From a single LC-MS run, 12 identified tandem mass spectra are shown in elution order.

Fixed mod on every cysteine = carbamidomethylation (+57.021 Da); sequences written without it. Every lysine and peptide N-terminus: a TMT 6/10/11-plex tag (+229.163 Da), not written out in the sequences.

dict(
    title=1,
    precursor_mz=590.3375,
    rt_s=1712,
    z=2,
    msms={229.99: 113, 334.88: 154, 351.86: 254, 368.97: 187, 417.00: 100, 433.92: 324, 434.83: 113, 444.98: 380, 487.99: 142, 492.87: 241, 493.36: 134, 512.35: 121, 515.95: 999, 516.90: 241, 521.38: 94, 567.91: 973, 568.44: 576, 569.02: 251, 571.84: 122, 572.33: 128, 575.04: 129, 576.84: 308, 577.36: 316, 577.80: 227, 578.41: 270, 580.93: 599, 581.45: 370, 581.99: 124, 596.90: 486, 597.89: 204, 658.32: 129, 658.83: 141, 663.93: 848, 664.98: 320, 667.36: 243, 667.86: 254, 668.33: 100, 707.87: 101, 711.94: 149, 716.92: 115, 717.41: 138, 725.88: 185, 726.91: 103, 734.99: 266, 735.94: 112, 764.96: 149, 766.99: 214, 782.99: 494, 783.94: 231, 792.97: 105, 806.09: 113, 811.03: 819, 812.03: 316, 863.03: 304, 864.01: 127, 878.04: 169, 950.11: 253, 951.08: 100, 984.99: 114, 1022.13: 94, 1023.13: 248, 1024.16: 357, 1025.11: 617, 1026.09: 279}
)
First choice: SGAAPPTPPR 0.95
Mods: only the fixed ones; Neutral mass: 1178.660 Da
Peak labels:
351.86  y3-NH3
368.97  y3
417.00  a3
444.98  b3
487.99  a4
515.95  b4
516.90  b4 13C
580.93  prec-H2O++
663.93  y6
664.98  y6 13C
734.99  y7
735.94  y7 13C
806.09  y8
811.03  b7
812.03  b7 13C
863.03  y9
864.01  y9 13C

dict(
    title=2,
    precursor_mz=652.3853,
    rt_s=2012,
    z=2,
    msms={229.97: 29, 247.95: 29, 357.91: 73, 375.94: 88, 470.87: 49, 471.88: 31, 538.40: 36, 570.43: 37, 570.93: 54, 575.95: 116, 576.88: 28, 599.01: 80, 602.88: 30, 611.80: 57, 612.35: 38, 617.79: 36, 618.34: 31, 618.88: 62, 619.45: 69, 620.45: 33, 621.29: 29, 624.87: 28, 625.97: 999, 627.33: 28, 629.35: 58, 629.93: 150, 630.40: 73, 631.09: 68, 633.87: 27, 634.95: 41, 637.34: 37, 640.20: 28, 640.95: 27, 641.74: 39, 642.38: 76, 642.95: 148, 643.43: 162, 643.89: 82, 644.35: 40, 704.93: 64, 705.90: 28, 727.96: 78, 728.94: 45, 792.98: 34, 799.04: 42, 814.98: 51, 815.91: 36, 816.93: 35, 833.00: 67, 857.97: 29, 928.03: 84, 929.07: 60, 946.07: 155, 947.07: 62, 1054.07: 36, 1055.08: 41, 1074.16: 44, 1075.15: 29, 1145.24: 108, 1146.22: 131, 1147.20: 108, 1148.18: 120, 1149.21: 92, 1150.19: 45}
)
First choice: QLQEAEK 0.95
Mods: only the fixed ones; Neutral mass: 1302.756 Da
Peak labels:
375.94  y1
470.87  b2
570.93  a3
575.95  y3
576.88  y3 13C
599.01  b3
642.95  prec-H2O++
704.93  y4
705.90  y4 13C
727.96  b4
728.94  b4 13C
799.04  b5
814.98  y5-H2O
833.00  y5
928.03  b6
946.07  y6
947.07  y6 13C

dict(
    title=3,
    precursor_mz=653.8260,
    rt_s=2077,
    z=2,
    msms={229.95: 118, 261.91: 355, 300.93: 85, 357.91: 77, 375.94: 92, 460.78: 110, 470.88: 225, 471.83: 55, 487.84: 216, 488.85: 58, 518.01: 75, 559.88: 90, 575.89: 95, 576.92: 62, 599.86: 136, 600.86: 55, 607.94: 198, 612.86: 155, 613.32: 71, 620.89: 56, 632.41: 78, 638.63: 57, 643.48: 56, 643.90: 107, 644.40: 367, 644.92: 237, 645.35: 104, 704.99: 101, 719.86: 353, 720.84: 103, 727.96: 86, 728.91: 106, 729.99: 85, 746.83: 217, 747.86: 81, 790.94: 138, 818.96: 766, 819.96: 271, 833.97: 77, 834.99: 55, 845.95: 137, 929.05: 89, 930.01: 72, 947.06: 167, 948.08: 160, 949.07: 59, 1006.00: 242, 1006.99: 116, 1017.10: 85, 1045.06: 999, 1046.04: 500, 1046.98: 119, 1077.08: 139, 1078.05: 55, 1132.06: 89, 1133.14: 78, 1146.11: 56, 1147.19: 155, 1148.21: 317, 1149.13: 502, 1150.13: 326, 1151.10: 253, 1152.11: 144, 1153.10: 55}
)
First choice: ACVCVPESR 0.95
Mods: only the fixed ones; Neutral mass: 1305.637 Da
Peak labels:
261.91  y2
300.93  b1
460.78  b2
470.88  y4-NH3
471.83  y4-NH3 13C
487.84  y4
488.85  y4 13C
559.88  b3
644.40  prec-H2O++
719.86  b4
720.84  b4 13C
728.91  y6-H2O
818.96  b5
819.96  b5 13C
845.95  y7
1006.00  y8
1006.99  y8 13C
1045.06  b7
1046.04  b7 13C
1132.06  b8
1133.14  b8 13C

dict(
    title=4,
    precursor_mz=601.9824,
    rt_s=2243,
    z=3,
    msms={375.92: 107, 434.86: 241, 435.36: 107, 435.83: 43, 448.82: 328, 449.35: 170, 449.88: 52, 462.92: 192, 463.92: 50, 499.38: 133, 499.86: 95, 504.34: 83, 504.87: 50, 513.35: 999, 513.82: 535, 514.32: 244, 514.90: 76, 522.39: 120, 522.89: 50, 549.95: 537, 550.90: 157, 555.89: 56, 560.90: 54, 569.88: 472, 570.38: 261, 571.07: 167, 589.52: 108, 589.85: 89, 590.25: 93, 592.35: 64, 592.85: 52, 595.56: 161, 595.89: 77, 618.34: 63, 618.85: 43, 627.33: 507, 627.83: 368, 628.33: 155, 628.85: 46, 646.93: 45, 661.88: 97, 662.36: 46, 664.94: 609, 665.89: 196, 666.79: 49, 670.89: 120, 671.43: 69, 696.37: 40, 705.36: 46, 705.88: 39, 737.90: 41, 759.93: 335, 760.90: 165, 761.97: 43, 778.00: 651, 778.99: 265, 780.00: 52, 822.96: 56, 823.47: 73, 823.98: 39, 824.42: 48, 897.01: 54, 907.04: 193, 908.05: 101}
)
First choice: VVGCDHELDSSK 0.99
Mods: only the fixed ones; Neutral mass: 1802.925 Da
Peak labels:
375.92  y1
448.82  b6++
462.92  y2
463.92  y2 13C
504.34  b7-H2O++
513.35  b7++
522.39  y7++
549.95  y3
550.90  y3 13C
569.88  b8++
627.33  b9++
646.93  y4-H2O
664.94  y4
665.89  y4 13C
670.89  b10++
759.93  b5
760.90  b5 13C
778.00  y5
778.99  y5 13C
897.01  b6
907.04  y6
908.05  y6 13C

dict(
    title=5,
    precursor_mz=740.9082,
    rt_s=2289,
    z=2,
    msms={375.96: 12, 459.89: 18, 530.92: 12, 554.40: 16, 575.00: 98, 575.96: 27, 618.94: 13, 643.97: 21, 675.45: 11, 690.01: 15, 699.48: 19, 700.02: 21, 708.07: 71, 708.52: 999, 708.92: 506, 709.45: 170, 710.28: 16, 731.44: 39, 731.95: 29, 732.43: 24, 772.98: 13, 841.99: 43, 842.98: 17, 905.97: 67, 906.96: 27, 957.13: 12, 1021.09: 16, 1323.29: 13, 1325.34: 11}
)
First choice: TEALM[Oxidation]DAQK 0.90
Mods: oxidation on M5; Neutral mass: 1479.802 Da
Peak labels:
375.96  y1
459.89  b2
530.92  b3
575.00  y3
575.96  y3 13C
643.97  b4
731.44  prec-H2O++
905.97  b6
906.96  b6 13C

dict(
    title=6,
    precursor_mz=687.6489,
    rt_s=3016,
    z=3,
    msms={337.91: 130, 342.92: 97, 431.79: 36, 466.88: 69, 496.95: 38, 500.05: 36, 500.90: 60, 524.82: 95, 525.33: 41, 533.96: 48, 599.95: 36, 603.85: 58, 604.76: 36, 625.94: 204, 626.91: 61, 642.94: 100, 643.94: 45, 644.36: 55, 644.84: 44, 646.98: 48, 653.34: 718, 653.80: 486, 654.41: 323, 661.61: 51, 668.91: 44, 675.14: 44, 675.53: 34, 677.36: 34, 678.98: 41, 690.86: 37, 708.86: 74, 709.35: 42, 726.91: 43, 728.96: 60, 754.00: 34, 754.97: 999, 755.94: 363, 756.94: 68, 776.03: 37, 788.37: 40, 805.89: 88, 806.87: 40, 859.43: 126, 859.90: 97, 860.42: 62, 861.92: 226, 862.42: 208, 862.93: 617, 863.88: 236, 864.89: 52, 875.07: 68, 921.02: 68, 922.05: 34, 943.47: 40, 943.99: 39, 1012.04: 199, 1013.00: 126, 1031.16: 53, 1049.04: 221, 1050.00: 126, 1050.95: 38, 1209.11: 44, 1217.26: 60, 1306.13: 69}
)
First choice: LPGEEPCWGDSHEYR 0.99
Mods: only the fixed ones; Neutral mass: 2059.925 Da
Peak labels:
337.91  y2
342.92  b1
431.79  y7++
466.88  y3
496.95  b3
524.82  y8++
603.85  y4
625.94  b4
626.91  b4 13C
653.34  y10++
690.86  y5
728.96  b11++
754.97  b5
755.94  b5 13C
805.89  y6
806.87  y6 13C
859.43  y14++
861.92  b13++
862.93  y7
863.88  y7 13C
1012.04  b7
1013.00  b7 13C
1049.04  y8
1050.00  y8 13C
1209.11  y9
1306.13  y10

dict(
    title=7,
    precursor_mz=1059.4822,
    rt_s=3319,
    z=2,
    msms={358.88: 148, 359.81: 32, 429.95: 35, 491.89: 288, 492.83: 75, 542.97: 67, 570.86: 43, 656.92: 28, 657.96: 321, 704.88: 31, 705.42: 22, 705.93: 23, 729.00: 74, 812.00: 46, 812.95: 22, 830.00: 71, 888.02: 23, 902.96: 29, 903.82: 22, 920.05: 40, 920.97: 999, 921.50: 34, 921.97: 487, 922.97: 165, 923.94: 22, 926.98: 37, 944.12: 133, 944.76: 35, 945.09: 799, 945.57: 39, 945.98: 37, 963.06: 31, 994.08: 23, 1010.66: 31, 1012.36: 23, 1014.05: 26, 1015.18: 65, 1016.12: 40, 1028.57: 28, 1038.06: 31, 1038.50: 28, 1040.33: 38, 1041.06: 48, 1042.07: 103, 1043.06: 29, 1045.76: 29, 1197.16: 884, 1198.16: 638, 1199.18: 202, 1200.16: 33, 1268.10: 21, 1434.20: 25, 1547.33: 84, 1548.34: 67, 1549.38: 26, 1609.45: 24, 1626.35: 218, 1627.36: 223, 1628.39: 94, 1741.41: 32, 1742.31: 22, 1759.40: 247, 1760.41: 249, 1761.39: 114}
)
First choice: FDGPCDPCQGALPDPSR 0.95
Mods: only the fixed ones; Neutral mass: 2116.950 Da
Peak labels:
358.88  y3
359.81  y3 13C
491.89  b2
492.83  b2 13C
570.86  y5
812.00  y8
812.95  y8 13C
902.96  b6-H2O
920.97  b6
1197.16  y11
1198.16  y11 13C
1434.20  b11
1547.33  b12
1548.34  b12 13C
1626.35  y15
1759.40  b14
1760.41  b14 13C

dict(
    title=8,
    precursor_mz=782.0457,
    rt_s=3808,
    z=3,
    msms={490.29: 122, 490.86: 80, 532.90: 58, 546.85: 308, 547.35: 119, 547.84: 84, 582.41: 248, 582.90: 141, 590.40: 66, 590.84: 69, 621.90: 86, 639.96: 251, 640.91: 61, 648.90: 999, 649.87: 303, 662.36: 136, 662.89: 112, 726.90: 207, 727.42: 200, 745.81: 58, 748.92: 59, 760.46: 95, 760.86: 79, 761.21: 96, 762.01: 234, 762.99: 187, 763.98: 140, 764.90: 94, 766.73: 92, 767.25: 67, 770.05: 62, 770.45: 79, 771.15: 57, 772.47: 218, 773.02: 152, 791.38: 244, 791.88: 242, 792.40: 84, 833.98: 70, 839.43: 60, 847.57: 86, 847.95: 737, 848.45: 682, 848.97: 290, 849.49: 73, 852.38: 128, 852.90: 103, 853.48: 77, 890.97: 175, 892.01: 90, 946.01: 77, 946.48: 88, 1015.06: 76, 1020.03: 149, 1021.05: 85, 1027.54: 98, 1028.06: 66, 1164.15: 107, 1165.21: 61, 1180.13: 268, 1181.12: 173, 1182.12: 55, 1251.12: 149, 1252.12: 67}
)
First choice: HSWPENLACEELPVYDR 0.99
Mods: only the fixed ones; Neutral mass: 2343.115 Da
Peak labels:
490.29  b6++
546.85  b7++
582.41  b8++
590.40  y9++
621.90  b3-H2O
639.96  b3
640.91  b3 13C
648.90  y5
649.87  y5 13C
662.36  b9++
726.90  b10++
762.01  y6
791.38  b11++
847.95  b12++
852.90  y14++
890.97  y7
892.01  y7 13C
946.48  b14++
1020.03  y8
1021.05  y8 13C
1027.54  b15++
1164.15  b8
1165.21  b8 13C
1180.13  y9
1181.12  y9 13C
1251.12  y10
1252.12  y10 13C

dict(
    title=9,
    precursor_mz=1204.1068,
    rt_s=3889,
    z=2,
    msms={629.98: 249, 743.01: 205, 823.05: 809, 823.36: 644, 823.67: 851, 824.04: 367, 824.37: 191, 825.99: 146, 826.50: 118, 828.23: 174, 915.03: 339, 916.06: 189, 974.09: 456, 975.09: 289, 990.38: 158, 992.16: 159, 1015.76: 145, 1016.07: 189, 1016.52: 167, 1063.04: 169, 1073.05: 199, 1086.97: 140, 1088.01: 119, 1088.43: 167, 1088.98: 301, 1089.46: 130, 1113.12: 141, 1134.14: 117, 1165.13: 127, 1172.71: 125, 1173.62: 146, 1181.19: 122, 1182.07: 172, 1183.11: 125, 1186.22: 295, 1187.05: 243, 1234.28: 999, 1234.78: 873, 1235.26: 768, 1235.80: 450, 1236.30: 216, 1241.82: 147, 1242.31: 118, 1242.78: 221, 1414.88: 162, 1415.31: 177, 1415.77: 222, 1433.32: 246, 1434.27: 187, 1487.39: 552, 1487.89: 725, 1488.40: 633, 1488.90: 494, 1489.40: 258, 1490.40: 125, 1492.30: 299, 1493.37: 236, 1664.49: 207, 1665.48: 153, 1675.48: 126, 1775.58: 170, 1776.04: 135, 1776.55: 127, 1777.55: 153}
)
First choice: SLAELGDCNEDLEQVEK 0.90
Mods: only the fixed ones; Neutral mass: 2406.199 Da
Peak labels:
629.98  b4
743.01  b5
915.03  b7
916.06  b7 13C
974.09  y6
975.09  y6 13C
1415.31  b11-H2O
1433.32  b11
1434.27  b11 13C
1492.30  y10
1493.37  y10 13C
1664.49  y12
1665.48  y12 13C
1675.48  b13
1777.55  y13

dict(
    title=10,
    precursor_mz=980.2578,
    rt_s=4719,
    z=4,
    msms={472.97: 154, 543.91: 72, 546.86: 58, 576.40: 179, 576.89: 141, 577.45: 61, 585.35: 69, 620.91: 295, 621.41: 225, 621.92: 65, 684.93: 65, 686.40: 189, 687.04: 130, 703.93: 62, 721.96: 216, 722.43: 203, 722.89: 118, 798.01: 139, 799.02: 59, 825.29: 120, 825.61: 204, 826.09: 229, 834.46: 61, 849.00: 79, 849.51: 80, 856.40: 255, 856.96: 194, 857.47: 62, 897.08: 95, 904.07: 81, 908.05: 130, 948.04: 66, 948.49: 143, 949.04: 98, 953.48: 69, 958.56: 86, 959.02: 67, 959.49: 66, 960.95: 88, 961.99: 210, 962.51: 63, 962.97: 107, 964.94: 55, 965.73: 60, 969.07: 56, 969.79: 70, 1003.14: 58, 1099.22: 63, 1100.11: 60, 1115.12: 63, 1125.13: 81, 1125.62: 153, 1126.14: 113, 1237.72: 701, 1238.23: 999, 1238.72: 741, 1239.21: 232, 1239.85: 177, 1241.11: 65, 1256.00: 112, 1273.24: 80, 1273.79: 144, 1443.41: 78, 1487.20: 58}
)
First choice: QVEVIVDTGAMAPGAPQVQAEEAELTVEAGHTATLR 0.90
Mods: only the fixed ones; Neutral mass: 3917.002 Da
Peak labels:
687.04  b11++
849.51  y25+++
1125.62  y21++
1238.23  y24++
1273.79  y25++

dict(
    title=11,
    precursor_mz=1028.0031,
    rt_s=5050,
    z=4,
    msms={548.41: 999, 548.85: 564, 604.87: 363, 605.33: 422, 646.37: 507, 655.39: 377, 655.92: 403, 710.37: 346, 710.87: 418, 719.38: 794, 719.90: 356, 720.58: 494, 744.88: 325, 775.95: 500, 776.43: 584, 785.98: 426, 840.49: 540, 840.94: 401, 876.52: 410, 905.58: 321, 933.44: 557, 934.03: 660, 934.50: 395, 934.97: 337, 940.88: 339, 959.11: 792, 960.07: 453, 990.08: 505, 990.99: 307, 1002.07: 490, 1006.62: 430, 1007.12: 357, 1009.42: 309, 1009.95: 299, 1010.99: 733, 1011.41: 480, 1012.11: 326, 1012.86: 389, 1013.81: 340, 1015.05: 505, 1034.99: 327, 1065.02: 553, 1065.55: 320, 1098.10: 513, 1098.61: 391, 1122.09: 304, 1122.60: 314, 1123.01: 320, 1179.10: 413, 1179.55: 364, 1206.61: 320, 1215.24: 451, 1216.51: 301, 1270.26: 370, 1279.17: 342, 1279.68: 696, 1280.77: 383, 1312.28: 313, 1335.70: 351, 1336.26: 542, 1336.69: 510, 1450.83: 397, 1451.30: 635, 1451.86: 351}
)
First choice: EIGEATEHLTQLEADLTDVQDENFNANHALSGLER 0.90
Mods: only the fixed ones; Neutral mass: 4107.983 Da
Peak labels:
934.03  b15++ or y25+++
1015.05  y18++
1065.55  y19++
1098.61  b18++
1122.09  y20++
1179.55  y21++
1215.24  y22++
1279.68  y23++
1336.26  y24++
1450.83  y26++

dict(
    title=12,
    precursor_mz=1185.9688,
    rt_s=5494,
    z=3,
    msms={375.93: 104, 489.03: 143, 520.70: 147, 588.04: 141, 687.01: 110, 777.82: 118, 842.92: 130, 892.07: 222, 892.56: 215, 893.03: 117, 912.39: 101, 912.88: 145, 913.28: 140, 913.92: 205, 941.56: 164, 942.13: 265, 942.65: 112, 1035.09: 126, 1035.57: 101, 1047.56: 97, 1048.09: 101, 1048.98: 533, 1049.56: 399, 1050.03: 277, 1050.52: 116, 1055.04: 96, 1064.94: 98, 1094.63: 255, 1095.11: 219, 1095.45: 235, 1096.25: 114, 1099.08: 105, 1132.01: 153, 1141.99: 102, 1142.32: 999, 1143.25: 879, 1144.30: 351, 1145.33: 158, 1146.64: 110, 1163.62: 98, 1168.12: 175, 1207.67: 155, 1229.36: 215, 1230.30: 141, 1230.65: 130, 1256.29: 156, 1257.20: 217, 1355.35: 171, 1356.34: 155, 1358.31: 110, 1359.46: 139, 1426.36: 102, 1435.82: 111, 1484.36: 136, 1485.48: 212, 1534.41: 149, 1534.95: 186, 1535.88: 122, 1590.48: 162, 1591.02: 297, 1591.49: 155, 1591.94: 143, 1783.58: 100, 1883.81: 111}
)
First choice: ASSEAPEELIVEAEVVDAEESPSATVVVIK 0.90
Mods: only the fixed ones; Neutral mass: 3554.885 Da
Peak labels:
375.93  y1
489.03  y2
588.04  y3
687.01  y4
892.07  b15++
942.13  b16++
1035.09  b18++
1142.32  y9
1163.62  b20++
1207.67  b21++
1229.36  y10
1230.30  y10 13C
1256.29  b10
1355.35  b11
1356.34  b11 13C
1358.31  y11
1484.36  b12 or b27++
1534.41  b28++
1591.02  b29++
1783.58  b15

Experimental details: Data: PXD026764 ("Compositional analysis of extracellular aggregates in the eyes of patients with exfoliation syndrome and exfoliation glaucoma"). Sample: Homo sapiens. Recorded for this sample: material: lens capsule; fraction: 17% acetonitrile elution step. Protein cleavage by trypsin. Precursors were fragmented using CID; instrument: Orbitrap Fusion. MS2 resolution: low (0.5 m/z tolerance).